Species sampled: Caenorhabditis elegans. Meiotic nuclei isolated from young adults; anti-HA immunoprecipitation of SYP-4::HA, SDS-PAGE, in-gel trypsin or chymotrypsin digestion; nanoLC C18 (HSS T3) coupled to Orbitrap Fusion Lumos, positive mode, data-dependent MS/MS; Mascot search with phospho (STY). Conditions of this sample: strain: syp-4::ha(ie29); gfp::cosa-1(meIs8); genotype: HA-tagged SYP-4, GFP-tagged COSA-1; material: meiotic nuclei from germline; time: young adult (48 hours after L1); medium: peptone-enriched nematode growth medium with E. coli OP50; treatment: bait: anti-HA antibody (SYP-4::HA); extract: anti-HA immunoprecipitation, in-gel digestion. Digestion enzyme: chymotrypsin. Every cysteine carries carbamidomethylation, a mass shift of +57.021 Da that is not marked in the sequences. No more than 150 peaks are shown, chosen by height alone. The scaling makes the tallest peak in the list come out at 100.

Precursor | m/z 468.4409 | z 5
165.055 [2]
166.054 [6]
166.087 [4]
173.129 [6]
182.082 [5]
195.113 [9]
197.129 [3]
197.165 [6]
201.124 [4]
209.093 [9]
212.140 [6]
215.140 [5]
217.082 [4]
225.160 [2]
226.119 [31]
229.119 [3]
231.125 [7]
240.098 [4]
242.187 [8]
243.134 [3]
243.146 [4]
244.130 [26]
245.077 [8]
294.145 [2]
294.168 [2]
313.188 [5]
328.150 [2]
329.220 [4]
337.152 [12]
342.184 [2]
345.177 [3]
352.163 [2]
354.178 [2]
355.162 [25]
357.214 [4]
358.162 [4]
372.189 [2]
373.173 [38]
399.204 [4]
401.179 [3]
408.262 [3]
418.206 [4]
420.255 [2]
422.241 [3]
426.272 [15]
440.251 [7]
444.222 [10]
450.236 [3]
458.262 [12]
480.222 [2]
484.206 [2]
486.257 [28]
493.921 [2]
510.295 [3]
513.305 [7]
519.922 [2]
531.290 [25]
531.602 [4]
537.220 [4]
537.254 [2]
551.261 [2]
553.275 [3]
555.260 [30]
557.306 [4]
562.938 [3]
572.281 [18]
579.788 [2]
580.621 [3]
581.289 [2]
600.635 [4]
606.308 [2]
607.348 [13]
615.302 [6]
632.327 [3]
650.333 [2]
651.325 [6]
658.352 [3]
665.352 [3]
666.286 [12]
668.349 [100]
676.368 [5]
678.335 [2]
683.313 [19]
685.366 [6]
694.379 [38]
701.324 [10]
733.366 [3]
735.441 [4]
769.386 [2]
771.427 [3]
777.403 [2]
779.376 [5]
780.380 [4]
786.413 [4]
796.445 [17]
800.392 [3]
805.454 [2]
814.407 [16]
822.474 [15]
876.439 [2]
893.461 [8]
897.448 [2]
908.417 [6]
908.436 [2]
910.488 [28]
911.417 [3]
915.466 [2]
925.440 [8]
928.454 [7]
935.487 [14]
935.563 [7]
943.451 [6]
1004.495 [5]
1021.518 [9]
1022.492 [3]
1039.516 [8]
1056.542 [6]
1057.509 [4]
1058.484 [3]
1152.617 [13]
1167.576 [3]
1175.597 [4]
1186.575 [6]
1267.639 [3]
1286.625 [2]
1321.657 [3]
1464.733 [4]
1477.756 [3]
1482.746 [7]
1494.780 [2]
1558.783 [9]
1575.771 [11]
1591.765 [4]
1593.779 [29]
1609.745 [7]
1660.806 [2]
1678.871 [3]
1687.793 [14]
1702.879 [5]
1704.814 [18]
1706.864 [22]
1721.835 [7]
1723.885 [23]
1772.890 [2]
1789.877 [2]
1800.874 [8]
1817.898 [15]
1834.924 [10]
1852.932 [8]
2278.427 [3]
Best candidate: KDELEQTRADLENKHRENL
How sure: 99%
Other candidates: -
Modifications: none | Molecular formula: C96H160N32O36 | Monoisotopic mass: 2337.1673 Da | Share of listed intensity explained: 43% | Backbone bonds with an ion: 12 of 18 | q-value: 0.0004 | From protein: MYND-type domain-containing protein (bra-2, O01918) | Species: Caenorhabditis elegans | Observed mass: 2337.168 Da | Order not fixed by the main ion series: K1-D2, Q6-T7, R8-A9, R16-L19
Matched peaks: 668.349 = y5, 373.173 = b3, 226.119 = b2-H2O, 486.257 = b4, 910.488 = y7, 244.130 = b2, 355.162 = b3-H2O, 531.290 = y4, 1723.885 = y14, 1706.864 = y14-NH3, 796.445 = y6, 1152.617 = y9, 458.262 = a4, 1834.924 = y15-H2O, 444.222 = int. TRAD, 1021.518 = y8-H2O, 1852.932 = y15, 245.077 = int. DE, 893.461 = y7-NH3, 651.325 = y5-NH3, 615.302 = b5, 1186.575 = b10, 215.140 = int. EL-CO, 358.162 = y3-NH3, 243.146 = int. NK, 217.082 = int. DE-CO, 243.134 = int. EL, 1267.639 = y10, 345.177 = a3, 229.119 = y2-NH3, 1477.756 = y12-NH3, 1321.657 = y11-NH3, 354.178 = int. ENK-H2O, 537.254 = int. HREN, 294.168 = int. HR, 650.333 = b11++, 1494.780 = y12, 372.189 = int. ENK, 1789.877 = b15-H2O